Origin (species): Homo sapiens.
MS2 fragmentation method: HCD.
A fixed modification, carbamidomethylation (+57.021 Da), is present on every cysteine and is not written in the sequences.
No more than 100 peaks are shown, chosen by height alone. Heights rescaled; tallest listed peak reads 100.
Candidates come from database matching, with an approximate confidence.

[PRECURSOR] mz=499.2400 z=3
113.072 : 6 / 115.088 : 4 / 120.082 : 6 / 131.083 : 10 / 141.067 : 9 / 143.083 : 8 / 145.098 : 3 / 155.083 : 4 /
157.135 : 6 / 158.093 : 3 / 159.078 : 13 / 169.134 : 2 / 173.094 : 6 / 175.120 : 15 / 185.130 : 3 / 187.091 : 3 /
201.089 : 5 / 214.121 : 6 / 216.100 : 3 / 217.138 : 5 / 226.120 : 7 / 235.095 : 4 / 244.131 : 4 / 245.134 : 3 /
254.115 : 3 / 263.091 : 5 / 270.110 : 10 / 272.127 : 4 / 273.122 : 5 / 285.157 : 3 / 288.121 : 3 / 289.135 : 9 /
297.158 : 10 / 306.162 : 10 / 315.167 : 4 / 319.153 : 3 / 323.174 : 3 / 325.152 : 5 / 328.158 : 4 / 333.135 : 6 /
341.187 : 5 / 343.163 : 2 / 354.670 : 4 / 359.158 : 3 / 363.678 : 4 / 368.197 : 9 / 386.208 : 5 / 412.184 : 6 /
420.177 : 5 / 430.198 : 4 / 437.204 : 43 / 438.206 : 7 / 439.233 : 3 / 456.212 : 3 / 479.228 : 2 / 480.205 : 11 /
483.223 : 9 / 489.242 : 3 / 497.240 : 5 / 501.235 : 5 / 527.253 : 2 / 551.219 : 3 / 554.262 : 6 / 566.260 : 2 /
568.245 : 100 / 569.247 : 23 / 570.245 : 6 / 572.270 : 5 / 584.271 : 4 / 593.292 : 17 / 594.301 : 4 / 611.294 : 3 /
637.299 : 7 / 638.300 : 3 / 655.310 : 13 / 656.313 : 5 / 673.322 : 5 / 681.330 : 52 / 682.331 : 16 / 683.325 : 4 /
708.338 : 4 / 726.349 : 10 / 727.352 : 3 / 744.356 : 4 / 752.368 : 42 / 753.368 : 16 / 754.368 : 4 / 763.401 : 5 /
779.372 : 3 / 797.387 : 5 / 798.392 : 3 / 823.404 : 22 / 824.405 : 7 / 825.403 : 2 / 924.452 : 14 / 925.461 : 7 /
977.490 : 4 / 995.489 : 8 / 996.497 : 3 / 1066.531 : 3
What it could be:
1) GTEAAAATAAIMMMR (90%)
Modifications: none
Error: -0.7 ppm
Bond coverage: 13 of 14
From protein: Serpin B6 (SERPINB6, P35237)
Protein's organism: Homo sapiens
Measured neutral mass: 1494.698 Da
Ion assignments:
115.088  int. AA-CO
131.083  a2
141.067  b2-H2O
143.083  int. AA
145.098  int. AT-CO
155.083  int. AT-H2O
157.135  int. AI-CO
158.093  y1-NH3
159.078  b2
173.094  int. AT
175.120  y1
185.130  int. AI
201.089  int. EA
214.121  int. AAA
217.138  int. IM-CO
226.120  int. AAT-H2O
235.095  int. MM-CO
244.131  int. AAT
245.134  int. IM
254.115  int. EAA-H2O
263.091  int. MM
270.110  b3-H2O
272.127  int. EAA
285.157  int. AAAA
288.121  b3
289.135  y2-NH3
306.162  y2
315.167  int. AAAT
343.163  int. EAAA
359.158  b4
412.184  b5-H2O
420.177  y3-NH3
430.198  b5
437.204  y3
438.206  y3 isotope
483.223  b6-H2O
489.242  y9-H2O++
501.235  b6
551.219  y4-NH3
554.262  b7-H2O
568.245  y4
569.247  y4 isotope
570.245  y4 2nd isotope
572.270  b7
655.310  b8-H2O
656.313  b8-H2O isotope
673.322  b8
681.330  y5
682.331  y5 isotope
726.349  b9-H2O
727.352  b9-H2O isotope
744.356  b9
752.368  y6
753.368  y6 isotope
754.368  y6 2nd isotope
797.387  b10-H2O
798.392  b10-H2O isotope
823.404  y7
824.405  y7 isotope
825.403  y7 2nd isotope
924.452  y8
925.461  y8 isotope
977.490  y9-H2O
995.489  y9
996.497  y9 isotope
1066.531  y10